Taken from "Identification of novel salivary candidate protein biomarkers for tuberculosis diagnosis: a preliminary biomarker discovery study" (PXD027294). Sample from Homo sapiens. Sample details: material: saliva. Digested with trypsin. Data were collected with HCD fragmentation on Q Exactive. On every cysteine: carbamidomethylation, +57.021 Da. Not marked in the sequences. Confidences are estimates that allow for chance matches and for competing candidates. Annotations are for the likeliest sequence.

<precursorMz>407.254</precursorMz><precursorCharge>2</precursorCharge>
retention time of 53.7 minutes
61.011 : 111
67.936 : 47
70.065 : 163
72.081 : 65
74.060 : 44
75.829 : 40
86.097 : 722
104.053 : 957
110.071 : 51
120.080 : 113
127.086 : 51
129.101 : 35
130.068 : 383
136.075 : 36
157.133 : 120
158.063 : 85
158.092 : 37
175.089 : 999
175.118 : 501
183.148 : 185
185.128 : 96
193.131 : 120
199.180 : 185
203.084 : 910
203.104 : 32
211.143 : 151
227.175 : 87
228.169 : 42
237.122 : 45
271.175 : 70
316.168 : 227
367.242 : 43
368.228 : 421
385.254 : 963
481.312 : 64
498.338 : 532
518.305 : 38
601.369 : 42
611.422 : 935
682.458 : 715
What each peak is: 70.065: imm P; 86.097: imm L/I; 104.053: imm M; 157.133: int. AL-CO; 158.092: y_1-NH3; 175.089: a_2; 175.118: y_1; 183.148: int. LP-CO; 185.128: int. AL; 199.180: int. LL-CO; 203.084: b_2; 211.143: int. LP; 227.175: int. LL; 271.175: y_2-NH3; 316.168: b_3; 367.242: y_3-H2O; 368.228: y_3-NH3; 385.254: y_3; 481.312: y_4-NH3; 498.338: y_4; 611.422: y_5; 682.458: y_6
Plausible peptides: {"MALLPIR": "confident"}
Monoisotopic mass: 812.4942 Da | Matched intensity: 87% | Cleavages seen: 5 of 6 | Protein's organism: Homo sapiens | Neutral mass: 812.493 Da | Residues the ladder does not order: P5-I6